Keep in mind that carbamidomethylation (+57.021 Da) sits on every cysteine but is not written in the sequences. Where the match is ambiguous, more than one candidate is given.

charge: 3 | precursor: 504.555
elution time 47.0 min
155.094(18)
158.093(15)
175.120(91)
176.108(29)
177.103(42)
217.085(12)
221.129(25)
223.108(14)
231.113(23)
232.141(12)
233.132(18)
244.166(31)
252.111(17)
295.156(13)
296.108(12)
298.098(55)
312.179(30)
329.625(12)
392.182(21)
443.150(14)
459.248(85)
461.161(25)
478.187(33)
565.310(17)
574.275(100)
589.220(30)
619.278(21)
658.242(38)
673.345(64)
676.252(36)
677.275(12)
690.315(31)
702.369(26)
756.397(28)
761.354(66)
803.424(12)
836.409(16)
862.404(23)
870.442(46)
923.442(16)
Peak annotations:
y1-NH3 158.093
y1 175.120
y2-NH3 295.156
b2 298.098
y2 312.179
b5-H2O^2 329.625
b3-H2O 443.150
y3 459.248
b3 461.161
y4 574.275
b4 589.220
b5-H2O 658.242
y5 673.345
b5 676.252
y6 836.409
y7 923.442
Suggested sequence: HCYQSYVDFHR (99%)
Mods: only the fixed ones; Formula: C67H90N20O19S; Share of listed intensity explained: 52%; Organism: Bombyx mori; Precursor neutral mass: 1510.643 Da

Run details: organism=Bombyx mori. Conditions of this sample: material: whole animal; time: pupa, day 3 post-pupation; stage: pupa. Digested with trypsin. Acquisition: HCD on Orbitrap Exploris 480.